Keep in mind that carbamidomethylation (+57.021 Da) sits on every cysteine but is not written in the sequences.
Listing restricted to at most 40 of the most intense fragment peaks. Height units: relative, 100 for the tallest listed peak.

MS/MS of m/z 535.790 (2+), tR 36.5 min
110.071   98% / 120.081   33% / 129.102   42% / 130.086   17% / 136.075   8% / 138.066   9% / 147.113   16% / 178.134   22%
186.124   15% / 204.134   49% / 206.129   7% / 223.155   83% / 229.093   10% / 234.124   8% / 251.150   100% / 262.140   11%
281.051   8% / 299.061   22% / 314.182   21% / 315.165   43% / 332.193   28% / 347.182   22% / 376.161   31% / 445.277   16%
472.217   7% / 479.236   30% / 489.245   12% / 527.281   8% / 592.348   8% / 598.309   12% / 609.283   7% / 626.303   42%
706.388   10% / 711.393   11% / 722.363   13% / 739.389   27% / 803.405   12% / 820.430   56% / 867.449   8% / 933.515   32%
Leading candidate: HLNNFLQGK
Confidence: 99%
Formula: C48H75N15O13 | Theoretical neutral mass: 1069.5669 Da | Matched intensity: 90% | Source protein: Histone-lysine N-methyltransferase SETMAR (SETMAR, Q53H47) | Protein positions: 629-637 | Protein's organism: Homo sapiens | Observed mass: 1069.565 Da | Residues whose order the peaks leave open: none
Annotated peaks: 110.071 [imm H], 120.081 [imm F], 129.102 [y1-H2O], 130.086 [y1-NH3], 147.113 [y1], 186.124 [y2-H2O], 204.134 [y2], 223.155 [a2], 229.093 [NN internal], 251.150 [b2], 314.182 [y3-H2O], 315.165 [y3-NH3], 332.193 [y3], 347.182 [b3-H2O], 376.161 [NNF internal], 445.277 [y4], 479.236 [b4], 489.245 [LNNF internal], 527.281 [parent-NH3++], 592.348 [y5], 598.309 [a5], 609.283 [b5-NH3], 626.303 [b5], 706.388 [y6], 711.393 [a6], 722.363 [b6-NH3], 739.389 [b6], 803.405 [y7-NH3], 820.430 [y7], 867.449 [b7], 933.515 [y8]

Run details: Origin (species): Homo sapiens. The protein sample was treated with trypsin for digestion. Fragmentation mode: HCD.